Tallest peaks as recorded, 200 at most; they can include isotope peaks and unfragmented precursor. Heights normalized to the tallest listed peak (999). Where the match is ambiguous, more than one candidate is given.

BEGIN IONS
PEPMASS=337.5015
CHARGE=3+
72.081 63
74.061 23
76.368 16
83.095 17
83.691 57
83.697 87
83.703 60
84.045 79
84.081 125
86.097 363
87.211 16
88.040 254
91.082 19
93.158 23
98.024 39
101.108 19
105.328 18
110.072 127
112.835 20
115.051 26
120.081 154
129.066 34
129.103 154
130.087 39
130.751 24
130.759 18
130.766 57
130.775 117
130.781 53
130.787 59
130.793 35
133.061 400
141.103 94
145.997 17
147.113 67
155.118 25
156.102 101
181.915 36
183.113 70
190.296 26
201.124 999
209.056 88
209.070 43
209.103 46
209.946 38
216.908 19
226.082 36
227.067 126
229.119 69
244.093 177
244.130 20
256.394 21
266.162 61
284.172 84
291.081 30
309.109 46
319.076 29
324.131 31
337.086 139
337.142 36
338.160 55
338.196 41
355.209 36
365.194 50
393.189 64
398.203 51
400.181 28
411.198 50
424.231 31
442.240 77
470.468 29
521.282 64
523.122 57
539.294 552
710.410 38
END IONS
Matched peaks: 147.113 y1 +K, 74.061 y1 2+, 284.172 y2 +H, 355.209 y3 +A, 442.240 y4 +S, 539.294 y5 +P, 229.119 b2 +DI, 129.103 y1-H2O, 130.087 y1-NH3, 266.162 y2-H2O, 424.231 y4-H2O, 521.282 y5-H2O, 88.040 a1, 201.124 a2, 209.103 int. AH, 244.093 int. DQ, 393.189 int. PSAH, 84.045 Imm-Q-NH3, 84.081 Imm-K-NH3, 86.097 Imm-L/I, 101.108 Imm-K, 110.072 Imm-H
Call: DIDQPSAHK, probability 0.99
Mods: none
Theoretical neutral mass: 1009.4829 Da
Precursor mass error: -0.2 ppm
Intensity explained: 55%
Source protein: Cleavage and polyadenylation specificity factor subunit 2 (CPSF2, Q9P2I0)
Organism: Homo sapiens
Precursor neutral mass: 1009.483 Da

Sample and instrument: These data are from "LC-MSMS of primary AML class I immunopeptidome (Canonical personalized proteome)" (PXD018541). This one is from Homo sapiens. Sample conditions: material: leukemic blasts; clinical group: acute myeloid leukemia; extract: MHC class I peptides. Undigested sample; no protease applied. The instrument used was Q Exactive HF.